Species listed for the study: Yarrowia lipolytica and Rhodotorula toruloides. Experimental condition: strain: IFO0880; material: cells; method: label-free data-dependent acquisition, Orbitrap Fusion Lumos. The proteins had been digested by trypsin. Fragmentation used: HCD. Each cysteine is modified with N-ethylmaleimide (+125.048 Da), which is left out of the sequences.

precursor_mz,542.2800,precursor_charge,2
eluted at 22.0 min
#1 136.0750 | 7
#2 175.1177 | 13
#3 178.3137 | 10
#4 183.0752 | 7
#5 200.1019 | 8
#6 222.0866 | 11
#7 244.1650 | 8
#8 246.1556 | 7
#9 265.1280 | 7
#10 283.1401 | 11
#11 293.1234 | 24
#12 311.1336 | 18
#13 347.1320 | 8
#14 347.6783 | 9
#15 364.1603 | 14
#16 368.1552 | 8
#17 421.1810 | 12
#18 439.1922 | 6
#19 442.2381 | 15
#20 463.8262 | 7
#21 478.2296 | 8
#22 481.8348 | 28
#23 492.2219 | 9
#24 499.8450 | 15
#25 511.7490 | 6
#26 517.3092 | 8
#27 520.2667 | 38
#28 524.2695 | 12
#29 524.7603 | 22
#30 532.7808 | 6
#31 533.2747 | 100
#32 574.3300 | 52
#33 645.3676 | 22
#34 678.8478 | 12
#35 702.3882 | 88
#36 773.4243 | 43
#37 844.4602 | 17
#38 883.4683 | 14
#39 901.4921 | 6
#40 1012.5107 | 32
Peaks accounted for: y1 +R = 175.1177, y2 +A = 246.1556, y5 +SLA = 517.3092, y6 +G = 574.3300, y7 +A = 645.3676, y8 +G = 702.3882, y9 +A = 773.4243, y10 +A = 844.4602, y11 +G = 901.4921, y12 +Q[Ammonia-loss] = 1012.5107, b2 +AQ[Ammonia-loss] = 183.0752, b4 +GA = 311.1336, b6 +AG = 439.1922, y11-H2O = 883.4683, y11-H2O²⁺ = 442.2381, b3-H2O = 222.0866, b4-H2O = 293.1234, b5-H2O = 364.1603, b6-H2O = 421.1810, b7-H2O = 492.2219, a4 = 283.1401, parent-H2O²⁺ = 533.2747, internal GAA = 200.1019
Peptide: AQ[Ammonia-loss]GAAGAGSLAAR, likely, 70%